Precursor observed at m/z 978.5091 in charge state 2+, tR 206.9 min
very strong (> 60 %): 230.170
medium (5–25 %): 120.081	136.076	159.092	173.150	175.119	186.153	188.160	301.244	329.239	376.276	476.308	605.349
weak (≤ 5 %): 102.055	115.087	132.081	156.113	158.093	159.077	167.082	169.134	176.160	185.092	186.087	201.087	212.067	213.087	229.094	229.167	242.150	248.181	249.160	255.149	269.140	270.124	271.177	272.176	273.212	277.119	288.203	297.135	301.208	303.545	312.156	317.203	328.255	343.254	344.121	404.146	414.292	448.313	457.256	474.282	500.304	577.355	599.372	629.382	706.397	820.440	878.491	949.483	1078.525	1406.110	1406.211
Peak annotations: 175.119 = y1, 288.203 = y2, 474.282 = y3, 878.491 = y6, 329.239 = b1, 476.308 = b2, 605.349 = b3, 706.397 = b4, 820.440 = b5, 949.483 = b6, 1078.525 = b7, 158.093 = y1-17, 271.177 = y2-17, 457.256 = y3-17, 301.244 = a1, 448.313 = a2, 577.355 = a3, 102.055 = immonium E, 120.081 = immonium F, 136.076 = immonium Y, 159.092 = immonium W, 230.170 = whole tag
Putative IDs:
  [+229.1629]-VFETNEEYIQWLR (near certain, 99%)
Modifications: a TMT 6/10/11-plex tag on the N-terminus
Molecular formula: C88[13C]4H135N20[15N]O26
Theoretical neutral mass: 1954.9992 Da
Precursor mass error: +2.3 ppm
Bonds covered: 10 of 12
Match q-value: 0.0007

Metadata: In terms of species, the sample is from Emiliania huxleyi. Quantitative TMT proteomics of whole-cell Emiliania huxleyi proteome over a 24 hour light/dark cycle, and comparing calcifying C-cells with non-calcifying N-cells. The design samples time points across the diel cycle. Enzyme: trypsin. Fragmentation by HCD; spectra measured on Q Exactive HF.